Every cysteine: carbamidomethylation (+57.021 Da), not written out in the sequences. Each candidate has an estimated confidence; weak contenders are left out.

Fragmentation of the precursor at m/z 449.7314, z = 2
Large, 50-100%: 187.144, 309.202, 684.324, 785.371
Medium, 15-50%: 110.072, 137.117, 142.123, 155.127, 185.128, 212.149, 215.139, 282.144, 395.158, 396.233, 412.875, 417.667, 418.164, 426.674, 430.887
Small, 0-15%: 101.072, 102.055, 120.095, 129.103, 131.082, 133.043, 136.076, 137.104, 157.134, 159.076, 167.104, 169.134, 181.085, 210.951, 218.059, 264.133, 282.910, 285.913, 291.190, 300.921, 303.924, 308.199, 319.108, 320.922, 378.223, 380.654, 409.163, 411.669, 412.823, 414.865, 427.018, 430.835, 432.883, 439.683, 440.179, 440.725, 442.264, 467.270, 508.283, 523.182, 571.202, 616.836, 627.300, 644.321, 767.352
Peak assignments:
m/z 155.127: y1 +K(+8)
m/z 212.149: y2 +G
m/z 309.202: y3 +P
m/z 396.233: y4 +S
m/z 467.270: y5 +A
m/z 627.300: y6 +C
m/z 684.324: y7 +G
m/z 785.371: y8 +T
m/z 215.139: b2 +IT
m/z 137.117: y1-H2O
m/z 291.190: y3-H2O
m/z 378.223: y4-H2O
m/z 187.144: a2
m/z 440.725: prec-H2O²⁺
m/z 319.108: int. TGC
m/z 133.043: imm(C(cam))
First choice: ITGCASPGK(+8) - 99%
Modified residues: a heavy SILAC label on K9
Theoretical neutral mass: 897.4470 Da
Precursor mass error: +1.4 ppm
Matched intensity: 44%
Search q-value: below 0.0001
Source protein: T-complex protein 1 subunit delta (CCT4, P50991)
Precursor neutral mass: 897.448 Da
Stretches of unproven order: none

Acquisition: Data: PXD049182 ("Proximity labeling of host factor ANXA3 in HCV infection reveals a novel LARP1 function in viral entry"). Sample conditions: organism: Homo sapiens; hepatitis C virus; strain: Huh7.5; material: cell lysate streptavidin pull-down; extract: biotinylated proteins, streptavidin enrichment, in-gel trypsin digest. Proteolytic enzyme: trypsin. Acquired on Q Exactive with HCD.